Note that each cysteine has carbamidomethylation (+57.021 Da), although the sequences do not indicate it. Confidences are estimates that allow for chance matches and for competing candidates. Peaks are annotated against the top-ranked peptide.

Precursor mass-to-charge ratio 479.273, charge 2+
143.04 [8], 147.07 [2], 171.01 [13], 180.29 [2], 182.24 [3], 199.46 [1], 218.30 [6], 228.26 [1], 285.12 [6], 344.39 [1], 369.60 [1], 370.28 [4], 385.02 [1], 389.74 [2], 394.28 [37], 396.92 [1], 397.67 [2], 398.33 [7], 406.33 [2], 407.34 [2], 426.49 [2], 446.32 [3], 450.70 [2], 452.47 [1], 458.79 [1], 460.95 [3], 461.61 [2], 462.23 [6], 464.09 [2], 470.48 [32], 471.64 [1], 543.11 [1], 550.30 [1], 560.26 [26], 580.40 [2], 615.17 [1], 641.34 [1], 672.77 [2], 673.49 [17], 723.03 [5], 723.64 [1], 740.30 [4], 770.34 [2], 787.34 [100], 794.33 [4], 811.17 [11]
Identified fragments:
y7	787.34
y7^2	394.28
parent-H2O^2	470.48
y5	560.26
y6	673.49
b2	171.01
b8	811.17
a2	143.04
b4	398.33
b3	285.12
y2	218.30
b8-NH3	794.33
a4	370.28
b7	740.30
y4	446.32
y7-NH3	770.34
Candidates:
1) GININEVAK (99%)
Modified residues: none
Intensity explained: 83%
Protein match: AHM1(AT hook-containing MAR binding protein1)-like protein (P0594D10.111, A3BM98)
Organism: Oryza sativa
Precursor neutral mass: 956.531 Da

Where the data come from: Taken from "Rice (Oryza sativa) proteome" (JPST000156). The analysed material came from Oryza sativa. Recorded for this sample: material: undifferentiated cultured cells; extract: tryptic digest; fraction: IEF fraction 4. The protease used was trypsin. The instrument used was LTQ Orbitrap. Fragments were measured at unit resolution, so match them within 0.5 m/z.